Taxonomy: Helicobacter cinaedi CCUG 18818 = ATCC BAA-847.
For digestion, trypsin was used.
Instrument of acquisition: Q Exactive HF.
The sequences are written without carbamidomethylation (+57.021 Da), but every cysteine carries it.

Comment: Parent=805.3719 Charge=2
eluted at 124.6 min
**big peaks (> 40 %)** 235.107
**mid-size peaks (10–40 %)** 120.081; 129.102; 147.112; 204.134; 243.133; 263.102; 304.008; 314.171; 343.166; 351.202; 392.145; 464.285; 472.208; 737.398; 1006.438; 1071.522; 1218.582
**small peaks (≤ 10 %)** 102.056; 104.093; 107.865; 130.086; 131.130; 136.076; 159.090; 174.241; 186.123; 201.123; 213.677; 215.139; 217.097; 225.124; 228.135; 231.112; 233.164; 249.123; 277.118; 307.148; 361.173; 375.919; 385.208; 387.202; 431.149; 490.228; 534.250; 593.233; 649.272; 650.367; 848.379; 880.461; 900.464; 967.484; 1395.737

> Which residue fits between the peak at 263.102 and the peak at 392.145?
The spacing of 129.043 matches glutamate (E), whose residue mass is 129.043.

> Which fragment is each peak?
102.056 Imm-E; 120.081 Imm-F; 129.102 y1-H2O; 130.086 y1-NH3; 136.076 Imm-Y; 147.112 y1; 159.090 Imm-W; 186.123 y2-H2O; 204.134 y2; 235.107 a2; 249.123 internal-FE-CO; 263.102 b2; 277.118 internal-FE; 351.202 y3; 387.202 internal-SWI; 392.145 b3; 464.285 y4; 650.367 y5; 737.398 y6; 900.464 y7; 1071.522 y9; 1218.582 y10

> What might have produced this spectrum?
DFEFGNYSWIFGK
Chance of being right: 0.99

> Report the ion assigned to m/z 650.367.
The signal at m/z 650.367 corresponds to y5, namely the last 5 residues (WIFGK), charge 1+.